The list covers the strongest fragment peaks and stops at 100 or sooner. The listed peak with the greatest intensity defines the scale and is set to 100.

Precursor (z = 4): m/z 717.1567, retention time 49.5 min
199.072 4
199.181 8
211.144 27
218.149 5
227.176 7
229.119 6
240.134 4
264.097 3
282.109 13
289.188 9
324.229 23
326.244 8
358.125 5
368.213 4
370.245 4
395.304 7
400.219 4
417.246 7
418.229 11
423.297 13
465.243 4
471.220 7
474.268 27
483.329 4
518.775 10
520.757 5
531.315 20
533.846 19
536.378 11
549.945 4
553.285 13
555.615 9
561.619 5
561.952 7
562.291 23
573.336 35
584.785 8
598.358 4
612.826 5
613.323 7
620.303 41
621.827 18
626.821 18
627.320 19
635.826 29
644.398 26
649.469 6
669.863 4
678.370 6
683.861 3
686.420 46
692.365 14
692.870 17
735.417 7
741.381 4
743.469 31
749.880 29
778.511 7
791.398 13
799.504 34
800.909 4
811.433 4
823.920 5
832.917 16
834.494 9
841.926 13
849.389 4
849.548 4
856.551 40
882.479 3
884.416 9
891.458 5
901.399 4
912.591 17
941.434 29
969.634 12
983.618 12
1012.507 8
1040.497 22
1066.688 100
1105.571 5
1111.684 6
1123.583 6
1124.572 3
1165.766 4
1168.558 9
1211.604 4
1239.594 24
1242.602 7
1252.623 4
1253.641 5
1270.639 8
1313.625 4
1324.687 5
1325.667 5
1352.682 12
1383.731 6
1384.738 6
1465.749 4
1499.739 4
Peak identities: 218.149 is y2, 289.188 is y3, 418.229 is y4, 531.315 is y5, 644.398 is y6, 743.469 is y7, 856.551 is y8, 969.634 is y9, 1066.688 is y10, 533.846 is y10(2+), 1165.766 is y11, 370.245 is b3, 483.329 is b4, 598.358 is b5, 735.417 is b6, 368.213 is b6(2+), 834.494 is b7, 518.775 is b9(2+), 1123.583 is b10, 562.291 is b10(2+), 1270.639 is b11, 635.826 is b11(2+), 1383.731 is b12, 692.365 is b12(2+), 749.880 is b13(2+), 400.219 is y4-18, 240.134 is b2-17, 1105.571 is b10-18, 553.285 is b10-18(2+), 1252.623 is b11-18, 626.821 is b11-18(2+), 627.320 is b11-17(2+), 683.861 is b12-17(2+), 791.398 is b14-18(2+), 841.926 is b15-18(2+), 891.458 is b16-18(2+), 199.181 is internal II-28, 211.144 is internal PL, 227.176 is internal II, 229.119 is internal ID, 324.229 is internal PLL, 326.244 is internal LLV, 423.297 is internal VPLL, 465.243 is internal IDHV, 536.378 is internal PLLVL, 649.469 is internal PLLVLI, 692.870 is b12(2+)+i, 1384.738 is b12+i
Peptide matches:
1. [Carbamidomethyl]-KAIIDHVSDSFLDTTVPLLVLIEAAK - 0.65
2. K[Carbamidomethyl]AIIDHVSDSFLDTTVPLLVLIEAAK - 0.05
These differ only in where the modification sits.

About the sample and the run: Sample from Sus scrofa domesticus. Recorded for this sample: material: decellularized heart extracellular matrix hydrogel. The peptides come from proteins digested with trypsin. MS/MS on Q Exactive HF, fragmentation by HCD.